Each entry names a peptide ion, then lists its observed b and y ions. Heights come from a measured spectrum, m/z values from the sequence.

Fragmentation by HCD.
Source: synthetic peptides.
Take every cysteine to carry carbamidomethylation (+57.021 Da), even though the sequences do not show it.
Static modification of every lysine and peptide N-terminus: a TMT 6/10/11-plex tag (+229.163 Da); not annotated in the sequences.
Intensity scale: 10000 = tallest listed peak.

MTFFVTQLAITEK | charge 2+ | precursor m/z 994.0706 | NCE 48
361.2107, 10000 <b1>
376.2757, 4600 <y1>
462.2584, 9502 <b2>
505.3183, 1700 <y2>
606.3660, 2000 <y3>
609.3268, 7598 <b3>
719.4501, 600 <y4>
756.3952, 5298 <b4>
790.4872, 600 <y5>
855.4636, 2000 <b5>
903.5712, 100 <y6>
956.5113, 800 <b6>
1084.5698, 400 <b7>
1197.6539, 200 <b8>

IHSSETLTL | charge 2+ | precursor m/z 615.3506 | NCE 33
132.1019, 625 <y1>
233.1496, 4531 <y2>
327.6923, 625 <b4++>
343.2543, 938 <b1>
392.2136, 4062 <b5++>
442.7374, 10000 <b6++>
480.3132, 1406 <b2>
499.2794, 1719 <b7++>
549.8033, 2188 <b8++>
567.3452, 938 <b3>
654.3773, 781 <b4>
783.4199, 2188 <b5>
884.4675, 2812 <b6>
997.5516, 1406 <b7>

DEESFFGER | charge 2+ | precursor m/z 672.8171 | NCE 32
175.1190, 10000 <y1>
304.1616, 400 <y2>
345.1971, 3999 <b1>
361.1830, 1000 <y3>
474.2397, 2400 <b2>
508.2514, 1000 <y4>
603.2823, 3899 <b3>
655.3198, 1100 <y5>
690.3144, 4900 <b4>
742.3519, 3601 <y6>
837.3828, 7300 <b5>
871.3945, 2200 <y7>
984.4512, 3601 <b6>
1000.4371, 4800 <y8>
1041.4727, 3000 <b7>
1170.5153, 4500 <b8>

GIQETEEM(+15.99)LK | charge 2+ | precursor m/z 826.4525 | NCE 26
287.1917, 2900 <b1>
376.2757, 10000 <y1>
400.2757, 7998 <b2>
489.3598, 4199 <y2>
528.3343, 5601 <b3>
636.3952, 3701 <y3>
657.3769, 8198 <b4>
758.4246, 3301 <b5>
765.4378, 4800 <y4>
887.4672, 5098 <b6>
894.4804, 2200 <y5>
995.5281, 4800 <y6>
1016.5098, 5601 <b7>
1124.5707, 2600 <y7>
1163.5452, 2400 <b8>
1252.6293, 4199 <y8>
1276.6293, 3301 <b9>
1365.7133, 1100 <y9>

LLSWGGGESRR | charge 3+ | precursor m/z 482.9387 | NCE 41
166.1137, 200 <y2++>
175.1190, 8999 <y1>
209.6297, 3601 <y3++>
274.1510, 200 <y4++>
302.6617, 400 <y5++>
331.1725, 1100 <y6++>
331.2201, 200 <y2>
343.2543, 9600 <b1>
359.6832, 1500 <y7++>
418.2521, 900 <y3>
452.7228, 1500 <y8++>
456.3383, 8701 <b2>
496.2389, 1600 <y9++>
543.3704, 10000 <b3>
552.7809, 1899 <y10++>
604.3162, 400 <y5>
636.8485, 700 <b10++>
661.3376, 700 <y6>
718.3591, 2100 <y7>
729.4497, 400 <b4>
786.4711, 500 <b5>
843.4926, 300 <b6>
900.5141, 400 <b7>
904.4384, 600 <y8>
991.4704, 700 <y9>
1029.5566, 300 <b8>
1104.5544, 200 <y10>
1116.5887, 300 <b9>

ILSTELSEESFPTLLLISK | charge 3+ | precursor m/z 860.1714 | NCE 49
343.2543, 6802 <b1>
376.2757, 5098 <y1>
456.3383, 4099 <b2>
463.3078, 6299 <y2>
543.3704, 2800 <b3>
576.3918, 3301 <y3>
644.4180, 3000 <b4>
689.4759, 1899 <y4>
773.4606, 10000 <b5>
802.5599, 600 <y5>
886.5447, 3701 <b6>
973.5767, 1700 <b7>
1102.6193, 1300 <b8>
1231.6619, 900 <b9>
1318.6940, 400 <b10>